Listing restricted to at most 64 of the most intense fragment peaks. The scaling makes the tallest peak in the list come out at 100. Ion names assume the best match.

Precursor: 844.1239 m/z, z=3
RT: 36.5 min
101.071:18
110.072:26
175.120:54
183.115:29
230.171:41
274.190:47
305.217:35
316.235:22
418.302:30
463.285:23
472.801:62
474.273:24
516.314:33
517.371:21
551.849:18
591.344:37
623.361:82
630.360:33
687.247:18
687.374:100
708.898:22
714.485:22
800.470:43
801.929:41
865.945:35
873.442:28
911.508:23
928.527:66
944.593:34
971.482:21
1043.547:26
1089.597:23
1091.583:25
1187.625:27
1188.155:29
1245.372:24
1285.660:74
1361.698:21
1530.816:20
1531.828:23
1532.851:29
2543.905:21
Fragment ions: 175.120 is y1 +R, 274.190 is y2 +V, 474.273 is y4 +AE, 630.360 is y6 +GV, 687.374 is y7 +G, 800.470 is y8 +L, 928.527 is y9 +Q, 1043.547 is y10 +D, 1285.660 is y14, 944.593 is b6, 472.801 is b6²⁺, 516.314 is b7²⁺ +S, 623.361 is b9²⁺ +VD, 708.898 is b12²⁺ +GGG, 801.929 is b14²⁺ +AD, 865.945 is b15²⁺ +Q, 911.508 is y9-NH3, 101.071 is immonium Q, 305.217 is whole tag
Candidates, best first:
- [+304.2071]-RVVLGDSVDGGGADQLGGVAEVR (0.99)
Modified residues: a TMTpro tag on the N-terminus
Elemental formula: C100[13C]7H181N31[15N]2O37
Calculated monoisotopic mass: 2529.3472 Da
Precursor mass error: +1.1 ppm
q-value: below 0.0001
Source protein: Guided entry of tail-anchored proteins factor CAMLG (Camlg, P49070)

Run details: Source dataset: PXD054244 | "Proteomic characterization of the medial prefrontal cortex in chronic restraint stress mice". Sample origin: Mus musculus. Conditions of this sample: material: medial prefrontal cortex. The peptides result from digestion with trypsin. Instrument for these spectra: Orbitrap Fusion Lumos.